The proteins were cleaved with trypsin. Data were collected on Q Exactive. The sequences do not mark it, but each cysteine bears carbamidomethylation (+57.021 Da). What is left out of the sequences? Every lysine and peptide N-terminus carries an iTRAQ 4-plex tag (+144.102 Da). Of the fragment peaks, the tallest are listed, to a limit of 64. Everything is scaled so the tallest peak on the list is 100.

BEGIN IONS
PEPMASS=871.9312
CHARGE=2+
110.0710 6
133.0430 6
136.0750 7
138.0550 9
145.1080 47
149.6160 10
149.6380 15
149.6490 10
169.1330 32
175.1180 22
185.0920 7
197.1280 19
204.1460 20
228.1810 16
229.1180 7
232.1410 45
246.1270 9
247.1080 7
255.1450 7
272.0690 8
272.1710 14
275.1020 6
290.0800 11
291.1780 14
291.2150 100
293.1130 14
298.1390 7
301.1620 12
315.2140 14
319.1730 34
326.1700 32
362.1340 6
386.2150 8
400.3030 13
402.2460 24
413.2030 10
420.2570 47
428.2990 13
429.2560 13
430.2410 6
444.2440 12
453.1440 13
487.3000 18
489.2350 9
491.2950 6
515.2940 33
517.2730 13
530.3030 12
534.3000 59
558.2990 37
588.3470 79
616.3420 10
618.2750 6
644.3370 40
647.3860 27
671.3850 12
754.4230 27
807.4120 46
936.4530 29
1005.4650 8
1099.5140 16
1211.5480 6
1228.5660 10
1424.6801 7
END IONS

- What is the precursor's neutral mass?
  That works out to 1741.848 Da: (m/z − 1.00728) × 2.

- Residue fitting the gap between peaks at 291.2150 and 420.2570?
  The two peaks differ by 129.0420; this matches glutamate (E), residue mass 129.0426.

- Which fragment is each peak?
  y1 +K (291.22), y2 +E (420.26), y3 +N (534.30), y4 +I (647.39), y7 +YEC (1099.51), y8 +E (1228.57), y10 +PV (1424.68), b1 +S (232.14), b2 +S (319.17), b4 +PV (515.29), b5 +E (644.34), y2-H2O (402.25), y3-NH3 (517.27), b2-H2O (301.16), a1 (204.15), a2 (291.18), a4 (487.30), a5 (616.34), int(PV-CO) (169.13), int(SP) (185.09), int(PV) (197.13), int(VE) (229.12), int(EC-H2O) (272.07), int(EY-H2O) (275.10), int(EC) (290.08), int(EY) (293.11), int(PVE) (326.17), int(SPVE) (413.20), int(YEC) (453.14), int(PVEY) (489.24), int(PVEYE) (618.28), immonium C(cam) (133.04), immonium Y (136.08), intact tag (145.11)

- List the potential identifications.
  - SSPVEYECINEK, very strong

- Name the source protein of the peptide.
  Copine-3 (Cpne3, Q8BT60), residues 242 to 253.